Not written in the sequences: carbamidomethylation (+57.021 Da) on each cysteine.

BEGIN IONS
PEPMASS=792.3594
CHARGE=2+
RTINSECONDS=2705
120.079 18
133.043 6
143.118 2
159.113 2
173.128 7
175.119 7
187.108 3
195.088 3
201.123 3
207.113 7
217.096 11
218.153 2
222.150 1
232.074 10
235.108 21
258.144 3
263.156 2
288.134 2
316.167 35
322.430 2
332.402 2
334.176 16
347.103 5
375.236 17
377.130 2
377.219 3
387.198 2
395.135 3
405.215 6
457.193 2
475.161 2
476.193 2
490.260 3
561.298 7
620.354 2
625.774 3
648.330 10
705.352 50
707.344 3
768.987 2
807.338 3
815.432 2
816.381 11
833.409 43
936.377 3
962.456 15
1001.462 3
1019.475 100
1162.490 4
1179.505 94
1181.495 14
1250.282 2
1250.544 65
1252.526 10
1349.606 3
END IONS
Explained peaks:
y10	1019.48
y11	1179.51
y12	1250.54
y7	705.35
y8	833.41
b3-H2O	316.17
b2	235.11
imm(F)	120.08
y3	375.24
b3	334.18
y9	962.46
y8-NH3	816.38
b2-H2O	217.10
y6	648.33
internal AC	232.07
y5	561.30
internal TV-CO	173.13
a2	207.11
y1	175.12
b4	405.22
imm(C(cam))	133.04
internal CGE	347.10
internal TV	201.12
y10-H2O	1001.46
a4	377.22
y13	1349.61
y12++	625.77
internal SV	187.11
internal SVA	258.14
y4	490.26
internal CGEQ	475.16
internal SV-CO	159.11
b4-H2O	387.20
Ranking:
1. FSVACGEQGSADTVR [99%]
Calculated monoisotopic mass: 1582.7046 Da | Explained intensity: 89% | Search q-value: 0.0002 | Observed mass: 1582.704 Da | Order taken from the database: F1-S2, T13-V14

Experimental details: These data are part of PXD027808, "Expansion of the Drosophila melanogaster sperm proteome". Sample: Drosophila melanogaster. Sperm in LDS buffer with reducing agent, 1D SDS-PAGE, in-gel trypsin digestion; nano C18 EASY-spray column, 120 min acetonitrile gradient; Q Exactive, data-dependent Top 20 MS/MS. Conditions of this sample: strain: w1118; material: sperm from seminal vesicles; time: 7 days old; medium: cornmeal medium. Digested with trypsin. Recorded on Q Exactive.